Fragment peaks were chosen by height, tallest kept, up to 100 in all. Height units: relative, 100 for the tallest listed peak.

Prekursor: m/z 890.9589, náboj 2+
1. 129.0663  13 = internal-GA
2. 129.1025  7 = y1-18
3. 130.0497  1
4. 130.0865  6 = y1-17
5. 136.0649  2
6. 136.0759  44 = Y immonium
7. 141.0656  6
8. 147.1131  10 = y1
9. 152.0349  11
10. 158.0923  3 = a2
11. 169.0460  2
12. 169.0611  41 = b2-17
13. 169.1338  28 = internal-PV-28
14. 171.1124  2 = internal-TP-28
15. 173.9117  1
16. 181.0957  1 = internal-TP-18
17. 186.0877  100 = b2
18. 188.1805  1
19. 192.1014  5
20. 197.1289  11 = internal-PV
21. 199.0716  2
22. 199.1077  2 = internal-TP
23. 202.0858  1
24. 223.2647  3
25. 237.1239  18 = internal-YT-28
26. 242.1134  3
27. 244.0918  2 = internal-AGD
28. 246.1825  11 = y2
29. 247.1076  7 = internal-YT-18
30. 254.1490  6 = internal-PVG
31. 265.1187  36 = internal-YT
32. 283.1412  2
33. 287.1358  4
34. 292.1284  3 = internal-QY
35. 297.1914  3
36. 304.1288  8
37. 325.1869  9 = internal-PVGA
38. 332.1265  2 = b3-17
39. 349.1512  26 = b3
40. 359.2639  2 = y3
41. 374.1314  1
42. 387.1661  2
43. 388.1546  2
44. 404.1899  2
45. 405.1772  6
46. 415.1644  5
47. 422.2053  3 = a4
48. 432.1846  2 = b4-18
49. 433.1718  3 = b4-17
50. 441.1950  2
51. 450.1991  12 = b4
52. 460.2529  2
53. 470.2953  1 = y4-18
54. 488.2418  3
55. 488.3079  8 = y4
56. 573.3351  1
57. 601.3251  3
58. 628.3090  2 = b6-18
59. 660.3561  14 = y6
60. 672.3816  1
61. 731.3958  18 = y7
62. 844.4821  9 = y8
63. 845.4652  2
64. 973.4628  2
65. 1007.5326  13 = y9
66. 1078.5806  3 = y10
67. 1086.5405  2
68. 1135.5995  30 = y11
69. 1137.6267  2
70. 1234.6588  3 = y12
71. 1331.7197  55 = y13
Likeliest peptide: GQYTPVGAYLAGDEIVK
Chance of being right: 99%
Mods: none; Formula: C81H125N19O26; Monoisotopic mass: 1779.9043 Da; Precursor error: -0.6 ppm; Explained intensity: 85%; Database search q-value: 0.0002; From protein: Pyruvate carboxylase (SMACR_05967, A0A8S8ZUM7); Position in protein: 75-91; Taxon: Sordaria macrospora; Observed mass: 1779.903 Da; Residues whose order the peaks leave open: G1-Q2, G12-D13

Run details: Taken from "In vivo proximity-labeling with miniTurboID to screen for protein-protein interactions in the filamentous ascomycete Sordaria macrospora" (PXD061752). The biological source of the sample is Sordaria macrospora. The sample: material: mycelium, biotin affinity-enriched proteins; medium: Biomalt maize medium. Protease: trypsin. Analysis was carried out on Q Exactive HF. Note that fragments of known charge are reported as if singly charged.